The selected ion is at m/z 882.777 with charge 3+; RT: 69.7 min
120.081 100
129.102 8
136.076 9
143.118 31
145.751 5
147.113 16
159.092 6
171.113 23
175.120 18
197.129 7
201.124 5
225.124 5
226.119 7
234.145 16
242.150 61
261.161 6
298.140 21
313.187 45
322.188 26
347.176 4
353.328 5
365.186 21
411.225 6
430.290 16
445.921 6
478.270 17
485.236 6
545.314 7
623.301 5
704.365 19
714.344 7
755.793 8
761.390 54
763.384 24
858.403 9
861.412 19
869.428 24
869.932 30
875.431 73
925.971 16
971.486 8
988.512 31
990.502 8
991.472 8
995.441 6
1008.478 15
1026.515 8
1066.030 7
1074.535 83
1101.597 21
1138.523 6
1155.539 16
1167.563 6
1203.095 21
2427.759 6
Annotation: y1 +R 175.120, y3 +VR 430.290, y4 +D 545.314, y12^2 763.384, y14^2 +PD 869.428, y15^2 +L 925.971, y18^2 +PAE 1074.535, y20^2 +AW 1203.095, b2 +LQ 242.150, b3 +A 313.187, y8-18^2 478.270, y18-17^2 1066.030, b2-17 225.124, int TV 201.124, int PAE 298.140, int PAEL 411.225, int PAELPD 623.301, Imm-F 120.081, Imm-W 159.092, y14^2+i 869.932
Match: LQAWPAELPDEFFELTVDDVRR, very likely
Modified residues: none | Theoretical neutral mass: 2645.3126 Da | Bonds covered: 9 of 21

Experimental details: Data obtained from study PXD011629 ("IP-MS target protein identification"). Conditions of this sample: material: SDS-PAGE gel band of immunoprecipitate; treatment: immunoprecipitation with monoclonal antibody; extract: antibody pull-down, in-gel digest. The peptides result from digestion with trypsin. Fragmentation technique: HCD.